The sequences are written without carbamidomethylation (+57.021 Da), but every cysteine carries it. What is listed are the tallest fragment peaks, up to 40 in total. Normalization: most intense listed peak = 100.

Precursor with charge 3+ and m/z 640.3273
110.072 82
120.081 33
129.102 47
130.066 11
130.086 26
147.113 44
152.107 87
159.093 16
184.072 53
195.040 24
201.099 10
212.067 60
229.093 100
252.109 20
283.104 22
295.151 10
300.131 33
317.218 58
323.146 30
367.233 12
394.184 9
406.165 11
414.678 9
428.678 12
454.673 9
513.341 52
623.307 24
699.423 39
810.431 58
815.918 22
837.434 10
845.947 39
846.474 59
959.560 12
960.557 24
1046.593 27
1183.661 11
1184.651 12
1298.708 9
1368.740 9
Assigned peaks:
110.072	imm H
120.081	imm F
129.102	y1-18
130.086	y1-17
147.113	y1
159.093	imm W
201.099	a2
212.067	b2-17
229.093	b2
252.109	int NH
283.104	b3-17
300.131	b3
317.218	y3
323.146	int HAN
367.233	int K[Crotonyl]GL
428.678	b9-17^2
513.341	y4
699.423	y5
810.431	y14^2
837.434	y15-17^2
845.947	y15^2
959.560	y7
1046.593	y8
1183.661	y9
1368.740	y11
Leading candidate: NNAGGHANHSLFWK[Crotonyl]GLK (0.99)
Calculated monoisotopic mass: 1917.9598 Da
Precursor error: +0.1 ppm
Taxon: Escherichia coli
Stretches of unproven order: G4-H6, A7-N8, L11-F12, G15-L16

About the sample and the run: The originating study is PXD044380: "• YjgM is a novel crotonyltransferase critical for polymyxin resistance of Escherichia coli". The sample originates from Escherichia coli. Sample conditions: material: whole-cell protein; genotype: wild type; extract: crotonyl-lysine peptide enrichment. The digest was prepared with trypsin. MS/MS on Q Exactive, fragmentation by HCD.